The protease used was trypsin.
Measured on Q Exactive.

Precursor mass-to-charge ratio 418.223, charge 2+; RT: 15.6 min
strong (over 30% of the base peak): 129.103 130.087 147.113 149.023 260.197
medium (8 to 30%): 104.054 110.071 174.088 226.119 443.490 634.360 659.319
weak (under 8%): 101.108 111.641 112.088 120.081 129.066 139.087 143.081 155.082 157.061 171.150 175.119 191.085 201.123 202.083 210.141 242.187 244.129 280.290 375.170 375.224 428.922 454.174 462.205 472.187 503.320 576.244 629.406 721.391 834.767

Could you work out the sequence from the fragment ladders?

Charge 2+ and m/z 418.223 put the neutral mass of the precursor at 834.431 Da.

We read the y series from the C-terminus, starting from water plus a proton (19.018):
y1 147.113: +128.095 = K
y2 260.197: +113.084 = L/I
y3 375.224: +115.027 = D
y4 503.320: +128.096 = K
y5 634.360: +131.040 = M
y6 721.391: +87.031 = S
Spacing between the final y ion and MH+: 114.05 = N

b series (read from the N-terminus; start 1.007, a proton):
b2 202.083: +201.076 = possibly N + S
b(n) 576.244: +374.161 = a gap (residues unknown)
Taking water and the last b ion from MH+ leaves 241.18 = possibly K + L/I

Result: NSMKDLK, 834.427 Da (calculated). Note that the steps do not separate L from I.

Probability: 99%
Peak labels: 147.113 y1; 260.197 y2; 375.224 y3; 503.320 y4; 634.360 y5; 721.391 y6; 202.083 b2; 576.244 b5; 129.103 y1-H2O; 130.087 y1-NH3; 242.187 y2-H2O; 174.088 a2; 244.129 KD internal; 375.170 MKD internal; 462.205 SMKD internal; 101.108 imm(K); 104.054 imm(M)